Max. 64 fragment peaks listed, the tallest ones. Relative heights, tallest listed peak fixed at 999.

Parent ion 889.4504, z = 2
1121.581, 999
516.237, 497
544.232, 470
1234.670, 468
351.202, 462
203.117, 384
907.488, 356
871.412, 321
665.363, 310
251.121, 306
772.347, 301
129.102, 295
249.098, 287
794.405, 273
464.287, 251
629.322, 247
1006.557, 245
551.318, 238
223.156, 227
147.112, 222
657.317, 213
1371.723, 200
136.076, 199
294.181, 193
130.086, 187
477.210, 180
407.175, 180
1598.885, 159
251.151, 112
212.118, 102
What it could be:
  FMQHIDVLENSLGFK - confident
PTMs: none
Precursor error: -0.4 ppm
Explained intensity: 85%
Bonds covered: 12 of 14
Observed mass: 1776.886 Da
Assigned peaks:
1121.581, 999 y10
516.237, 497 a4
544.232, 470 b4
1234.670, 468 y11
351.202, 462 y3
203.117, 384 unassigned
907.488, 356 y8
871.412, 321 b7
665.363, 310 y6
251.121, 306 a2
772.347, 301 b6
129.102, 295 y1-H2O
249.098, 287 unassigned
794.405, 273 y7
464.287, 251 y4
629.322, 247 a5
1006.557, 245 y9
551.318, 238 y5
223.156, 227 internal HI-CO
147.112, 222 y1
657.317, 213 b5
1371.723, 200 y12
136.076, 199 unassigned
294.181, 193 y2
130.086, 187 y1-NH3
477.210, 180 unassigned
407.175, 180 b3
1598.885, 159 unassigned
251.151, 112 internal HI
212.118, 102 unassigned

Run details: Derived from Rattus norvegicus. Recorded for this sample: method: nanoLC-MS/MS, data-dependent acquisition, label-free. Protease used: trypsin.